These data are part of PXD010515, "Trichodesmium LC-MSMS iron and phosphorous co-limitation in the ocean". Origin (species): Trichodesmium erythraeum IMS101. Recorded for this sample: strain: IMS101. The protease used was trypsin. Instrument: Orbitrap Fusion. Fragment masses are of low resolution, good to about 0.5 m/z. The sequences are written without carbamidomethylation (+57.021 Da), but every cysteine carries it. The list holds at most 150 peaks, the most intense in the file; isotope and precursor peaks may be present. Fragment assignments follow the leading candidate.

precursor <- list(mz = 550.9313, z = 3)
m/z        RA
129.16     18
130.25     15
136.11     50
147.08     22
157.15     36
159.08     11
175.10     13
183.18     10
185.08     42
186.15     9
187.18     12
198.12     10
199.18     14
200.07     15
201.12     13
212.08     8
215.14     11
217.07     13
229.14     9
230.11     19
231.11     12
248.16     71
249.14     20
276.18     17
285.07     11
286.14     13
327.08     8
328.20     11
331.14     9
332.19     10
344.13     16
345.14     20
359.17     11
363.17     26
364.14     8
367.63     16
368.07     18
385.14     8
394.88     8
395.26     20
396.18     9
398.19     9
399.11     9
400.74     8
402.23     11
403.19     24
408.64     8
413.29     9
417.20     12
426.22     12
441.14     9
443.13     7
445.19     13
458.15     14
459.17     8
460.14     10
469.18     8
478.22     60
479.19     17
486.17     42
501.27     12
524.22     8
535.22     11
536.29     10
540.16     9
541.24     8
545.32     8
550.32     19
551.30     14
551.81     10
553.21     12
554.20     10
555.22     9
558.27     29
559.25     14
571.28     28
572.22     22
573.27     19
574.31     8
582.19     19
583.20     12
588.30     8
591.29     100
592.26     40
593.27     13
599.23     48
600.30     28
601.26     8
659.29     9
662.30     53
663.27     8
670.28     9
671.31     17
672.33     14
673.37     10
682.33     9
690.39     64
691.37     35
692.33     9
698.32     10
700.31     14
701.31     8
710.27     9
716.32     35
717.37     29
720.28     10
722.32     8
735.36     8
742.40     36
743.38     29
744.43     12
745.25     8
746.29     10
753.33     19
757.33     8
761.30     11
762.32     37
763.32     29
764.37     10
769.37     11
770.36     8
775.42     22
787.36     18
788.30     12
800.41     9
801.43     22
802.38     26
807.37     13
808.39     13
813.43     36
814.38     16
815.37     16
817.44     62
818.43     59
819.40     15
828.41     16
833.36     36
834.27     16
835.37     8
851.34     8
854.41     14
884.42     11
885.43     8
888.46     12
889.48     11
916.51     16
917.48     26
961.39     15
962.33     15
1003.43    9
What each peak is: y1 at 147.08, y2 at 248.16, y3 at 363.17, y4 at 478.22, y5 at 591.29, y6 at 690.39, y8++ at 445.19, b4 at 486.17, b5 at 599.23, b6 at 762.32, b7 at 833.36, b7++ at 417.20, b8 at 961.39, y2-H2O at 230.11, b2-NH3 at 185.08, b3-H2O at 331.14, b4-NH3 at 469.18, b5-NH3 at 582.19, imm(Y) at 136.11, y3 isotope at 364.14, y4 isotope at 479.19, y5 isotope at 592.26, y6 isotope at 691.37, b7 isotope at 834.27
Top hit: SNM(ox)HIYAQVIDDTK (confidence 99%)
Calculated monoisotopic mass: 1649.7719 Da; Error: +0.1 ppm; Explained intensity: 30%; Backbone bonds with an ion: 10 of 13; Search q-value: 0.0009; Species: Trichodesmium erythraeum; Precursor neutral mass: 1649.772 Da